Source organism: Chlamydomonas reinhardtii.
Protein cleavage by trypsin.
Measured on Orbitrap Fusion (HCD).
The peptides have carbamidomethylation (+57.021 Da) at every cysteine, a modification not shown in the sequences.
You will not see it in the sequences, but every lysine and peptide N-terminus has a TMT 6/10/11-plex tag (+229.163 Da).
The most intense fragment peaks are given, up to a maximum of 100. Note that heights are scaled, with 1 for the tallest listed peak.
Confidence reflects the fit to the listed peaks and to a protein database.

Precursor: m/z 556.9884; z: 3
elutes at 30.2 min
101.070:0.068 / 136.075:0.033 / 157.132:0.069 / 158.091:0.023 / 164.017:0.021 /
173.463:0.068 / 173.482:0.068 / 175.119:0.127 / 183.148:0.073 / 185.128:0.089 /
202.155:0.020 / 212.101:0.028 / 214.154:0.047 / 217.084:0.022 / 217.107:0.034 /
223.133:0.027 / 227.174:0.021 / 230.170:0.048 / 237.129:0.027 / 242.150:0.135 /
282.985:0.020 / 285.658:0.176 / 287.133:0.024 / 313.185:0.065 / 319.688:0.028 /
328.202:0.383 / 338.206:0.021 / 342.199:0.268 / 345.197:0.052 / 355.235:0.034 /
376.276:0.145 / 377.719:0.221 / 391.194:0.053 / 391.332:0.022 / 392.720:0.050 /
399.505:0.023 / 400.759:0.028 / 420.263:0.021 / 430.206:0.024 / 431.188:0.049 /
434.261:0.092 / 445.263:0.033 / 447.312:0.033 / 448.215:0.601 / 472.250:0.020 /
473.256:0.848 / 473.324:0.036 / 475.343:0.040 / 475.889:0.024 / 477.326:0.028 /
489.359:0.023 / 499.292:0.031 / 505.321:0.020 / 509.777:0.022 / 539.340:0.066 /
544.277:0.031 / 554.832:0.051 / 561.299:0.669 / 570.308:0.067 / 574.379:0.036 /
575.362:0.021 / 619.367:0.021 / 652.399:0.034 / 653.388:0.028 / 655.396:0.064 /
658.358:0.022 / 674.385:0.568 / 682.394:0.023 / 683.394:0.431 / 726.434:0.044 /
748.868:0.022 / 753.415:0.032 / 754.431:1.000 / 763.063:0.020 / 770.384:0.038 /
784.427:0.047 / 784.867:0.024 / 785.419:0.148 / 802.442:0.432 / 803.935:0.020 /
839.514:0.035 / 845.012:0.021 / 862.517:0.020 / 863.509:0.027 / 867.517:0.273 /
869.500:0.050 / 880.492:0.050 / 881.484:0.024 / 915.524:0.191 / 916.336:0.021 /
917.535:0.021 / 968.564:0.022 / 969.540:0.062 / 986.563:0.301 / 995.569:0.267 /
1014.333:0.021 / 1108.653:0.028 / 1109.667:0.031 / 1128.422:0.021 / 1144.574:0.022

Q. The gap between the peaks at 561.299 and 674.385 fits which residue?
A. The gap equals 113.086 and corresponds to leucine or isoleucine (L/I), which has a residue mass of 113.084.

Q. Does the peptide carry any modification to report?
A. None to report.

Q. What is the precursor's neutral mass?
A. Take the m/z, subtract 1.00728, multiply what remains by 3, and you get 1667.943 Da.

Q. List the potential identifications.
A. DQPIALQLLGSER (99%)

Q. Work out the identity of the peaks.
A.
b5 754.431
b2 473.256
y5 561.299
y4 448.215
y6 674.385
y7 802.442
b4 683.394
y9 986.563
b6 867.517
b7 995.569
y8 915.524
y7-17 785.419
int LQ 242.150
y1 175.119
int IA 185.128
int IA-28 157.132
imm. Q 101.070
b3 570.308
int ALQ 313.185
a4 655.396
y9-17 969.540
y3 391.194
b1 345.197
y7-18^2 392.720
y4-17 431.188
cleaved tag 230.170
int LQ-28 214.154
y7-18 784.427
a5 726.434
a6 839.514
int LQL 355.235
a2 445.263
y5-17 544.277
b8 1108.653
y4-18 430.206
y2-17 287.133
y1-17 158.091
int SE 217.084
int LL 227.174

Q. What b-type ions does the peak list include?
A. b1, b2, b3, b4, b5, b6, b7 and b8.

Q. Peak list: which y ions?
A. y1, y3, y4, y5, y6, y7, y8 and y9.

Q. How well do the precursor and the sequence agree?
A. The m/z should be 556.9876 in theory, so the error is +1.5 ppm.